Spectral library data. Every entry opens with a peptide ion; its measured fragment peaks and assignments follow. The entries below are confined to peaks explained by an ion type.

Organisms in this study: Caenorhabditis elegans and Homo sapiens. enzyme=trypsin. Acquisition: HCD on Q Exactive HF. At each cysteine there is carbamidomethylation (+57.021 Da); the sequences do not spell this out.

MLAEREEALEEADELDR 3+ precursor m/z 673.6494
158.093 → 14 <y1-NH3>
175.119 → 100 <y1>
217.136 → 52 <a2>
245.131 → 15 <b2>
403.228 → 16 <y3>
532.272 → 35 <y4>
647.304 → 34 <y5>
718.336 → 41 <y6>
829.375 → 16 <y7-H2O>
847.371 → 28 <y7>
859.398 → 18 <b7>
887.899 → 29 <y15++>
930.439 → 47 <b8>
935.447 → 14 <y16-H2O++>
Match confidence: 99%

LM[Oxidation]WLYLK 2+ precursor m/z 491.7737
84.081 → 13 <imm(K-NH3)>
86.096 → 100 <imm(L/I)>
129.102 → 15 <y1-H2O>
130.086 → 11 <y1-NH3>
136.076 → 7 <imm(Y)>
147.113 → 22 <y1>
159.091 → 34 <imm(W)>
197.128 → 7 <b2-CH4SO>
260.196 → 8 <y2>
261.126 → 6 <b2>
423.259 → 12 <y3>
447.210 → 9 <b3>
463.232 → 6 <int(WLY)>
536.346 → 3 <y4>
722.417 → 6 <y5>
Match confidence: 99%

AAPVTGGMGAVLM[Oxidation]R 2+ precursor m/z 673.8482
115.086 → 20 <a2>
143.081 → 12 <b2>
175.118 → 34 <y1>
240.134 → 40 <b3>
371.238 → 9 <y3-CH4SO>
534.306 → 8 <y4>
598.362 → 27 <y6-CH4SO>
602.806 → 14 <y12++>
605.342 → 8 <y5>
662.365 → 36 <y6>
729.404 → 12 <y7-CH4SO>
786.427 → 19 <y8-CH4SO>
793.400 → 11 <y7>
843.448 → 69 <y9-CH4SO>
850.421 → 19 <y8>
907.444 → 55 <y9>
944.497 → 100 <y10-CH4SO>
1008.492 → 91 <y10>
1107.566 → 12 <y11>
Match confidence: 99%

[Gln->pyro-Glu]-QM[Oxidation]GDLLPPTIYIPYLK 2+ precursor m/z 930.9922
129.102 → 5 <y1-H2O>
130.087 → 2 <y1-NH3>
136.075 → 3 <imm(Y)>
147.112 → 5 <y1>
195.076 → 4 <b2-CH4SO>
259.074 → 21 <b2>
260.196 → 6 <y2>
261.122 → 5 <int(PY)>
296.160 → 5 <int(PPT)>
316.095 → 9 <b3>
403.124 → 3 <a4>
409.241 → 7 <int(LPPT)>
431.122 → 100 <b4>
516.210 → 11 <a5>
520.313 → 19 <y4>
544.206 → 14 <b5>
572.305 → 15 <int(PPTIY)>
633.392 → 3 <y5>
685.391 → 26 <int(PPTIYI)>
796.464 → 3 <y6>
1107.646 → 3 <y9>
1204.696 → 26 <y10>
Match confidence: 99%